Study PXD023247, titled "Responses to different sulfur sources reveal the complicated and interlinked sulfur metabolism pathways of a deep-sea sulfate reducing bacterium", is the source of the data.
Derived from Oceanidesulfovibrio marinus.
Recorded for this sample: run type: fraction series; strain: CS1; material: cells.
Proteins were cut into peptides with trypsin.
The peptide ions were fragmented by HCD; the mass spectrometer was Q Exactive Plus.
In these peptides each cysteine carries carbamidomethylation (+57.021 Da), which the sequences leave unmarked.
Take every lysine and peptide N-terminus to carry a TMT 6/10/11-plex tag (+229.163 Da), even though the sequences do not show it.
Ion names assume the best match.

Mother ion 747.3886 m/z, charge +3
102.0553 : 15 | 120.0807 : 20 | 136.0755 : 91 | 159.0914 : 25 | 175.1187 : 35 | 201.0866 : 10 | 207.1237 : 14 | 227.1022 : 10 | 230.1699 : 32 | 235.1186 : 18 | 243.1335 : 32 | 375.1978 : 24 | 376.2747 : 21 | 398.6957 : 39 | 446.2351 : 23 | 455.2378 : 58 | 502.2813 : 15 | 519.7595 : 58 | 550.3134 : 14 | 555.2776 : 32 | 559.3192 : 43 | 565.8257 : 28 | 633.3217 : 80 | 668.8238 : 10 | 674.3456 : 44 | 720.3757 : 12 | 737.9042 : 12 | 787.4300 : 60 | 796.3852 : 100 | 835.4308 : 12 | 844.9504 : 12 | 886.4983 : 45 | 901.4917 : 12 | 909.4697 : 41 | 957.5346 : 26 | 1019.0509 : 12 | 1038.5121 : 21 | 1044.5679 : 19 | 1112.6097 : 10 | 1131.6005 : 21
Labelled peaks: y1 +R (175.1187) | y3 +AE (375.1978) | y4 +A (446.2351) | y5 +L (559.3192) | y6 +D (674.3456) | y7 +L (787.4300) | y8 +V (886.4983) | y9 +A (957.5346) | y10 +S (1044.5679) | y11 +S (1131.6005) | b3 +ASN (502.2813) | b4 +M (633.3217) | b5 +Y (796.3852) | b6 +I (909.4697) | b7 +E (1038.5121) | int. EA (201.0866) | int. IE (243.1335) | imm(E) (102.0553) | imm(Y) (136.0755) | whole tag (230.1699)
Call: ASNMYIEASSAVLDLAAER
Certainty: 99%
Not ruled out: none found
Modified residues: only the fixed ones
Monoisotopic mass: 2239.1357 Da
Error: +3.7 ppm
Matched intensity: 64%
Bond coverage: 15 of 18
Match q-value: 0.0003
Observed mass: 2239.144 Da